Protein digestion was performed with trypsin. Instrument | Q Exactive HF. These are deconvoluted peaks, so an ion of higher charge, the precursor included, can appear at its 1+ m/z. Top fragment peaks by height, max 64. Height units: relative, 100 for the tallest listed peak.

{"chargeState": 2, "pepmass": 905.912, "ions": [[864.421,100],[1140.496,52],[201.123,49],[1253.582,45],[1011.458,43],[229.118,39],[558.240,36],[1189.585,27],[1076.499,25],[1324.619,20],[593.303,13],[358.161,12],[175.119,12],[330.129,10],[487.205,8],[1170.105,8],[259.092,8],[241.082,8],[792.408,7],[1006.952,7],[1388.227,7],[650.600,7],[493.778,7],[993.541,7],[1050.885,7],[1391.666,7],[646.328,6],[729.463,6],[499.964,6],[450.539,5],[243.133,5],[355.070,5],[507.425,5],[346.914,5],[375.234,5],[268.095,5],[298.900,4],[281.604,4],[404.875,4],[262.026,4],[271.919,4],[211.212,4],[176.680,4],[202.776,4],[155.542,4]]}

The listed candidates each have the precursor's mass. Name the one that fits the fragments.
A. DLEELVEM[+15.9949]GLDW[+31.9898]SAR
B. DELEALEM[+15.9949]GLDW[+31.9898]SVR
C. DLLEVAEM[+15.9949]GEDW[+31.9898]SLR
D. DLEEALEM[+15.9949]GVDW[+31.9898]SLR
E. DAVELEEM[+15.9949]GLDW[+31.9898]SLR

D - DLEEALEM[+15.9949]GVDW[+31.9898]SLR.

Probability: 90%
Interpreted peaks: 864.421 = y(7); 1140.496 = y(9); 201.123 = a(2); 1253.582 = y(10); 1011.458 = y(8); 229.118 = b(2); 558.240 = b(5); 1189.585 = y(10)-CH4SO; 1076.499 = y(9)-CH4SO; 1324.619 = y(11); 593.303 = y(4); 358.161 = b(3); 175.119 = y(1); 330.129 = internal EEA; 487.205 = b(4); 259.092 = internal EE; 241.082 = internal EE-H2O; 243.133 = internal LE; 375.234 = y(3)